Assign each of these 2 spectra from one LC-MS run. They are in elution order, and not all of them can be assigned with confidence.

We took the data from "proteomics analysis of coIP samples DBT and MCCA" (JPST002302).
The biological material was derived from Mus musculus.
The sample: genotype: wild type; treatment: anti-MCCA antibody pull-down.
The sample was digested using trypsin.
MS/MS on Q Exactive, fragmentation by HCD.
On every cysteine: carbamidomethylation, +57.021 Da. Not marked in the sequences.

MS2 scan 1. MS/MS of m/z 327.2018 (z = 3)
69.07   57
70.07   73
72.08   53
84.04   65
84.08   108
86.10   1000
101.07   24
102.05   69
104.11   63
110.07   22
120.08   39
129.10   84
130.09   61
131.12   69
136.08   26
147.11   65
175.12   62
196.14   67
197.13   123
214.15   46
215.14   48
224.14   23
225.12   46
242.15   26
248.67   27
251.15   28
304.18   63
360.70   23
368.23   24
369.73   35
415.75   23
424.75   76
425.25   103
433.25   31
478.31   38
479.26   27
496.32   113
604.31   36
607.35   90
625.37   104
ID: QLLHLEVK (prob. 40%)
Interpreted peaks: 147.11 (y(1)) | 625.37 (y(5)) | 369.73 (y(6)²⁺) | 242.15 (b(2)) | 129.10 (y(1)-H2O) | 130.09 (y(1)-NH3) | 607.35 (y(5)-H2O) | 304.18 (y(5)-H2O²⁺) | 224.14 (b(2)-H2O) | 225.12 (b(2)-NH3) | 101.07 (a(1)) | 214.15 (a(2)) | 251.15 (internal-LH) | 479.26 (internal-HLEV) | 72.08 (immonium V) | 84.04 (immonium E-H2O) | 84.08 (immonium K-NH3) | 86.10 (immonium L/I) | 102.05 (immonium E) | 110.07 (immonium H)

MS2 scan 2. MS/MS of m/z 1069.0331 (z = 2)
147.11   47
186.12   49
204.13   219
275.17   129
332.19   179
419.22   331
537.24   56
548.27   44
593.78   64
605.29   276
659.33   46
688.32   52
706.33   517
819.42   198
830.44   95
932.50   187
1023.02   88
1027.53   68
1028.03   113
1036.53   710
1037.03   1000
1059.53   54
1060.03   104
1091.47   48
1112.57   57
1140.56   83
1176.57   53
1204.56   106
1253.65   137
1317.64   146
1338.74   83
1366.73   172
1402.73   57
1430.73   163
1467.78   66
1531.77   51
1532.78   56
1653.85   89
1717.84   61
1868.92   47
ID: none found